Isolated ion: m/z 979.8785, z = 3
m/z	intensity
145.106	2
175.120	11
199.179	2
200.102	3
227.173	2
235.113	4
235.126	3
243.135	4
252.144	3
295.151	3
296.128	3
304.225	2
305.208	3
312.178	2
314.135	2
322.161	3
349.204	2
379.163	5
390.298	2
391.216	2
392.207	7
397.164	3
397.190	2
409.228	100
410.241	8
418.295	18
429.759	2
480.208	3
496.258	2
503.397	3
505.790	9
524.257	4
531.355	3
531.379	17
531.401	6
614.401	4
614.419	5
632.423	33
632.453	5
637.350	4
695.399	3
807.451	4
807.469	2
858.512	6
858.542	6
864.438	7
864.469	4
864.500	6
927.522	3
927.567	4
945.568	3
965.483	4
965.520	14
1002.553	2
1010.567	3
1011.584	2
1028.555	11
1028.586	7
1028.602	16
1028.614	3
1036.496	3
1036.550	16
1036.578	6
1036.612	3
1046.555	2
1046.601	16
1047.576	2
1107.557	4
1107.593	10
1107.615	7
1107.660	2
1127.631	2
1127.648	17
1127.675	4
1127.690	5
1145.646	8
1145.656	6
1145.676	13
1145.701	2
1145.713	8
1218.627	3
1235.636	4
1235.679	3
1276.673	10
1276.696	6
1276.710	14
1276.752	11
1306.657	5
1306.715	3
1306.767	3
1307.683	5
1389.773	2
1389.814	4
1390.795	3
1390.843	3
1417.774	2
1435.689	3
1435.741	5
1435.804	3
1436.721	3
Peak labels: 175.12 (y1); 200.10 (int(AQ)); 243.14 (int(LE)); 295.15 (y2-17); 312.18 (y2); 314.14 (int(PES)); 390.30 (a1); 392.21 (y3-17); 409.23 (y3); 418.30 (b1); 524.26 (y4); 531.38 (b2); 614.42 (b3-18); 632.42 (b3); 637.35 (y5); 807.45 (y7); 858.51 (b5); 864.47 (y8); 945.57 (b6); 965.52 (y9); 1028.59 (b7-18); 1036.55 (y10); 1046.60 (b7); 1107.59 (y11); 1127.65 (b8-18); 1145.68 (b8); 1218.63 (y12-17); 1235.64 (y12); 1276.71 (b9); 1389.81 (b10); 1435.74 (y14)
Shortlist:
1. [+304.2054]-LITPESTVMLLEAQAATGGIIDPHR (90%)
Modified residues: an iTRAQ 8-plex tag on the N-terminus | Molecular formula: C122[13C]7H217N34[15N]O40S | Monoisotopic mass: 2936.5948 Da | Share of listed intensity explained: 55% | Measured neutral mass: 2936.614 Da

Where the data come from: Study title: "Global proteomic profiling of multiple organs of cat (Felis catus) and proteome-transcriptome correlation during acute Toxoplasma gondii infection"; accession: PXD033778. The biological material was derived from Felis catus. Sample details: time: 7 days post-infection. Proteins were subjected to digestion with trypsin. The mass spectrometer was TripleTOF 5600.